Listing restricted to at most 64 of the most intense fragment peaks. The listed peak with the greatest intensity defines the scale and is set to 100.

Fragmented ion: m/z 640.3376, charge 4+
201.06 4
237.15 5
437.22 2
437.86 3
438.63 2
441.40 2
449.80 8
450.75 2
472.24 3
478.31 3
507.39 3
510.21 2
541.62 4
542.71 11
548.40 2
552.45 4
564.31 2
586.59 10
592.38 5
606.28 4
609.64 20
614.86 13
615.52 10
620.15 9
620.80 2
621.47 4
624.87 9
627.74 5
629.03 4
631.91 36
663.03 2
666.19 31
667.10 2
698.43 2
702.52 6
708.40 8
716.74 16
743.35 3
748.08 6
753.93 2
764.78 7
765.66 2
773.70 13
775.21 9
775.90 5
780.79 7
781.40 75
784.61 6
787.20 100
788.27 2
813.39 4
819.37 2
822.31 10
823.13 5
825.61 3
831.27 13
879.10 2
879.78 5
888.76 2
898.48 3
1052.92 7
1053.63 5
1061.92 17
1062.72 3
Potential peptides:
  SIVHPSYNS[+27.9949]NTLNNDIM[+15.9949]LIKLK: fairly high, 85%
Modified residues: formylation on S9 and oxidation on M17 | Molecular formula: C112H184N30O36S | Calculated mass: 2557.3210 Da | Precursor error: +0.1 ppm | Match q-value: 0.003 | Measured neutral mass: 2557.321 Da | Residues whose order the peaks leave open: S1-I2, V3-H4, P5-S6, Y7-N8, N13-K22
Assigned peaks: 609.64 = y10(2+), 666.19 = y11(2+), 716.74 = y12(2+), 773.70 = y13(2+), 831.27 = y14(2+), 1061.92 = y18(2+), 787.20 = y20(3+), 201.06 = b2, 437.22 = b4, 621.47 = b6, 898.48 = b8, 449.80 = b8(2+), 614.86 = b11(2+), 586.59 = y15-H2O(3+), 708.40 = y18(3+) or y12-NH3(2+), 822.31 = y14-H2O(2+) or y14-NH3(2+)

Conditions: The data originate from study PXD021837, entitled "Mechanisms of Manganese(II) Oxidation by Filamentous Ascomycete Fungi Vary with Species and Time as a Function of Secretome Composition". Protease: trypsin. Instrument for these spectra: LTQ Orbitrap. Fragment tolerance: 0.5 m/z.